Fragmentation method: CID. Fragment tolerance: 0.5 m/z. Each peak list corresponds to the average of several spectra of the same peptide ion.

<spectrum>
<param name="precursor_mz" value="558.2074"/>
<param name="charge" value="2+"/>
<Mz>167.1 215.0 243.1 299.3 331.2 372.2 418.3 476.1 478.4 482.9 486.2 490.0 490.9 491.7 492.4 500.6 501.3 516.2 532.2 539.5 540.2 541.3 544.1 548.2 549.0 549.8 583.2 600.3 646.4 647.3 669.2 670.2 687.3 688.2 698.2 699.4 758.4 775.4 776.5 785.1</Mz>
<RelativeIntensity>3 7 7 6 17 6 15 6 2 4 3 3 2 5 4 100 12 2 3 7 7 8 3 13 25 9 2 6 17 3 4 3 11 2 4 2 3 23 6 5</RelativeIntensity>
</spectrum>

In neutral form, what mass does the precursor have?
Multiplying (m/z − 1.00728) by 2 gives a neutral mass of 1114.400 Da.

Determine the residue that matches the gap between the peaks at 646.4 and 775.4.
The residue mass of glutamate (E) is 129.0, which matches the gap of 129.0.

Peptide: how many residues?
9 residues.

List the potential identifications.
[+42.0106]-S[+79.9663]MENNSPSK
Estimated confidence: almost certain
Runners-up: n/a

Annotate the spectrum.
331.2: y3 +PSK; 418.3: y4 +S; 532.2: y5 +N; 646.4: y6 +N; 775.4: y7 +E; 698.2: b5; 785.1: b6 +S; 758.4: y7-NH3; 243.1: b2-H3PO4; 372.2: b3-H3PO4; 486.2: b4-H3PO4; 600.3: b5-H3PO4; 687.3: b6-H3PO4; 549.0: prec-H2O^2; 647.3: y6 13C; 688.2: b6-H3PO4 13C; 776.5: y7 13C